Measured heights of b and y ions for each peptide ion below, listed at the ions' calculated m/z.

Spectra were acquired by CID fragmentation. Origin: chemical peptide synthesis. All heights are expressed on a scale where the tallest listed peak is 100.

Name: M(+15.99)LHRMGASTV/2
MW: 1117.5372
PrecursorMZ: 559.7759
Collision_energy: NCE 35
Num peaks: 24
219.1339 9 y2
261.1267 9 b2
306.1660 11 y3
343.1673 3 b5^2
361.1867 2 y7^2
371.6780 14 b6^2
377.2031 2 y4
398.1856 33 b3
407.1966 42 b7^2
429.7162 100 y8^2
434.2245 9 y5
450.7126 59 b8^2
486.2582 11 y9^2
501.2364 91 b9^2
554.2867 14 b4
565.2650 2 y6
685.3273 27 b5
721.3661 59 y7
742.3487 11 b6
813.3858 45 b7
858.4250 53 y8
900.4178 12 b8
971.5091 2 y9
1001.4655 5 b9

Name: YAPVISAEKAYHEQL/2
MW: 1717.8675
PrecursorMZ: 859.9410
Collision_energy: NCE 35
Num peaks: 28
332.1605 1 b3
431.2289 4 b4
526.2620 10 y4
544.3130 5 b5
597.3137 2 b11^2
631.3450 3 b6
644.8303 5 y11^2
665.8431 3 b12^2
689.3253 6 y5
702.3821 2 b7
730.3644 13 b13^2
742.8908 100 y13^2
760.3624 11 y6
778.4094 5 y14^2
794.3937 30 b14^2
831.4247 5 b8
888.4574 9 y7
959.5197 6 b9
1017.5000 9 y8
1030.5568 7 b10
1088.5371 8 y9
1175.5691 24 y10
1193.6201 11 b11
1288.6532 8 y11
1330.6790 7 b12
1387.7216 1 y12
1459.7216 5 b13
1484.7744 2 y13

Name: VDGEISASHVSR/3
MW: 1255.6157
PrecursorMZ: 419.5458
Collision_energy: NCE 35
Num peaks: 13
215.1026 12 b2
293.1588 1 y5^2
328.6774 3 y6^2
361.2194 1 y3
372.1934 18 y7^2
401.1667 4 b4
428.7354 24 y8^2
493.2567 3 y9^2
514.2507 2 b5
521.7675 100 y10^2
579.2809 46 y11^2
585.3104 1 y5
743.3795 1 y7

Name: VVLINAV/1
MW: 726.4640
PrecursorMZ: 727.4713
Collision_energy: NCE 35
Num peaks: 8
303.1663 3 y3
312.2282 16 b3
416.2504 10 y4
425.3122 19 b4
529.3344 16 y5
539.3552 23 b5
610.3923 100 b6
628.4028 6 y6

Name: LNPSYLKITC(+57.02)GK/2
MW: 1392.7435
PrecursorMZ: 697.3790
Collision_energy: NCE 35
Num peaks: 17
228.1343 2 b2
364.1649 2 y3
465.2126 4 y4
535.2892 1 y9^2
575.2824 7 b5
578.2966 5 y5
583.8156 100 y10^2
624.3263 2 b11^2
640.8370 8 y11^2
688.3665 13 b6
706.3916 4 y6
819.4757 5 y7
929.5455 2 b8
982.5390 3 y8
1030.5931 1 b9
1069.5710 2 y9
1166.6238 13 y10

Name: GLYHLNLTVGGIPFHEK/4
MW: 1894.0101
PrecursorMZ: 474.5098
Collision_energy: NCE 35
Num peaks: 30
147.1128 1 y1
171.1128 6 b2
187.4324 2 y4^3
328.5151 18 y9^3
329.1714 25 y5^2
349.6847 2 b6^2
362.1977 12 y10^3
385.7134 1 y6^2
399.8924 3 y11^3
406.2267 11 b7^2
413.2143 2 y3
414.2242 6 y7^2
442.7349 100 y8^2
456.7505 33 b8^2
492.2691 82 y9^2
506.2847 11 b9^2
521.2877 3 y14^3
534.7955 3 b10^2
542.7929 34 y10^2
560.2827 2 y4
563.3062 2 b11^2
575.6422 54 y15^3
584.3191 2 b5
599.3350 6 y11^2
619.8482 2 b12^2
657.3355 29 y5
698.3621 4 b6
811.4461 6 b7
884.4625 2 y8
912.4938 4 b8

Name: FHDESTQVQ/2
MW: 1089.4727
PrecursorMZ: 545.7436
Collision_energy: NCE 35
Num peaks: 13
246.1448 26 y2
285.1346 1 b2
374.2034 6 y3
423.1748 4 b7^2
472.7090 13 b8^2
475.2511 5 y4
529.2042 7 b4
562.2831 1 y5
616.2361 6 b5
717.2839 6 b6
806.3527 2 y7
845.3424 45 b7
944.4108 100 b8

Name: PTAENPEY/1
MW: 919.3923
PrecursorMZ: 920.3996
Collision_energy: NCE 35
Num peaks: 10
270.1448 2 b3
399.1874 19 b4
408.1765 66 y3
513.2303 100 b5
522.2195 35 y4
610.2831 15 b6
651.2620 4 y5
722.2991 54 y6
739.3257 55 b7
823.3469 4 y7

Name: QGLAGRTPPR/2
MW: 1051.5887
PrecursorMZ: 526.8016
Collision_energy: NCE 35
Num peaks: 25
175.1190 24 y1
186.0873 10 b2
272.1717 10 y2
292.1692 2 b6^2
299.1714 20 b3
313.6903 4 y5^2
342.2010 6 y6^2
369.2245 100 y3
370.2085 26 b4
377.7196 6 y7^2
391.2194 6 b8^2
427.2299 6 b5
434.2616 46 y8^2
439.7458 18 b9^2
462.7723 30 y9^2
470.2722 90 y4
583.3311 28 b6
626.3733 8 y5
683.3947 10 y6
684.3787 46 b7
754.4318 8 y7
781.4315 8 b8
867.5159 16 y8
878.4843 28 b9
924.5374 4 y9